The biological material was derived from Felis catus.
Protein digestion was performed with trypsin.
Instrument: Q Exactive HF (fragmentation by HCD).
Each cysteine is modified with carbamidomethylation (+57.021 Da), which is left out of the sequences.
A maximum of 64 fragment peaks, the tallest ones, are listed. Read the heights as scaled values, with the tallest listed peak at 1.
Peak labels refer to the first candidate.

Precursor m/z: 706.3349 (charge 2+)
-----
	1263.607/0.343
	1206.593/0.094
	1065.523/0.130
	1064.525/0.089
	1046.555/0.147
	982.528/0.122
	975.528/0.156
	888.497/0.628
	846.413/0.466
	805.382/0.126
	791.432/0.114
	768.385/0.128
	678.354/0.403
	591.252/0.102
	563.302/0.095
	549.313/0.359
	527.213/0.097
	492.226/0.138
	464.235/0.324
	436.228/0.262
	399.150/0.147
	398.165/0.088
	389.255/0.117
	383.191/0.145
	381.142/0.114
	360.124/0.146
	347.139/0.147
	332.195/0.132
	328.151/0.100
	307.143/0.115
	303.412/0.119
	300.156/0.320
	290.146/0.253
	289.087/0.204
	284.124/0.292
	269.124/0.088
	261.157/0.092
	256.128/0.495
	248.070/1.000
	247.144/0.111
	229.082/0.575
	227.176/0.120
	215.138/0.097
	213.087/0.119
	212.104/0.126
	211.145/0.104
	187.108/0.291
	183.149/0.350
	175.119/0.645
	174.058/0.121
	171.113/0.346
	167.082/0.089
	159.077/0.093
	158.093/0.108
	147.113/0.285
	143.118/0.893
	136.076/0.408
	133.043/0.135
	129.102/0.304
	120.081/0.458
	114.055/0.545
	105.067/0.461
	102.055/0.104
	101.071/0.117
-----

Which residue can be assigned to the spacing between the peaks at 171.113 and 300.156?
The residue matching the gap of 129.043 is glutamate (E), residue mass 129.043.

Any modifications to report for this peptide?
The answer is no.

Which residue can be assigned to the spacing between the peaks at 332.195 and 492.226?
gap=160.031; residue=cysteine (C) with carbamidomethylation; residue mass=160.031

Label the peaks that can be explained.
102.055 E immonium
129.102 y1-18
133.043 C(cam) immonium
136.076 Y immonium
143.118 a2
147.113 y1
171.113 b2
261.157 y2
300.156 b3
332.195 y3
492.226 y4
805.382 y7

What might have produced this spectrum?
#1 GIEGSYAELCANK	0.99

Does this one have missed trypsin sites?
Missed sites: 0.